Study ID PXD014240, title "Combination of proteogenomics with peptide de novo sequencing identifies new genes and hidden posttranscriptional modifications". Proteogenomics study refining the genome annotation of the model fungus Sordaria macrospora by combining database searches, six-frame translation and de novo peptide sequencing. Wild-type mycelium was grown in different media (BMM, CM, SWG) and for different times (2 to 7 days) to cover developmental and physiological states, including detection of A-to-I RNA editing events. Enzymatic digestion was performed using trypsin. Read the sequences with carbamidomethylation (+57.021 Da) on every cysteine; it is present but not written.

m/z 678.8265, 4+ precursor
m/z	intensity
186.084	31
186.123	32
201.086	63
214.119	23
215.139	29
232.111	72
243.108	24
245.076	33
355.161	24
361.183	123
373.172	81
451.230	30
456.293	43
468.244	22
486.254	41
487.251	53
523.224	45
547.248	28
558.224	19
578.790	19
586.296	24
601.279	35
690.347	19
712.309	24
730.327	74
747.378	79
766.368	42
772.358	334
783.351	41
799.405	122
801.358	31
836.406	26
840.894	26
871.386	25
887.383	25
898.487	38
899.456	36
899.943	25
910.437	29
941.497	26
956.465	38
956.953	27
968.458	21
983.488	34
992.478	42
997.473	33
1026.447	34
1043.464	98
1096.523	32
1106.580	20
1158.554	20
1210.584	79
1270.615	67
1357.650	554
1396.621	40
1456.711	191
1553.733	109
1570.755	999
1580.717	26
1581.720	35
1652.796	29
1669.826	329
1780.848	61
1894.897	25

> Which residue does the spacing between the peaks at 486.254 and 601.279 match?
Between the peaks lies a gap of 115.025, matching aspartate (D), for which the residue mass is 115.027.

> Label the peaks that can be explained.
[(186.123, "VN-28 internal"), (201.086, "AE internal"), (214.119, "VN internal"), (243.108, "NQ internal"), (245.076, "DE internal"), (355.161, "b_4-18"), (361.183, "y_3"), (373.172, "b_4"), (468.244, "b_5-18"), (486.254, "b_5"), (547.248, "y_5"), (578.790, "y_10^2"), (601.279, "b_6"), (712.309, "b_7-18"), (730.327, "b_7"), (772.358, "y_7"), (783.351, "b_8-18"), (801.358, "b_8"), (887.383, "y_8"), (899.456, "y_16^2"), (956.465, "y_17^2"), (1026.447, "b_10-17"), (1043.464, "b_10"), (1270.615, "y_11"), (1357.650, "y_12"), (1456.711, "y_13"), (1553.733, "y_14-17"), (1570.755, "y_14"), (1652.796, "b_16-17"), (1780.848, "y_16-17"), (1894.897, "y_17-17")]

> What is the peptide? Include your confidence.
TAAEIDEANQVNVSNLRDPQADADR (0.99)

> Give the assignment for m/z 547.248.
The signal at m/z 547.248 corresponds to y_5, namely the last 5 residues (ADADR), charge 1+.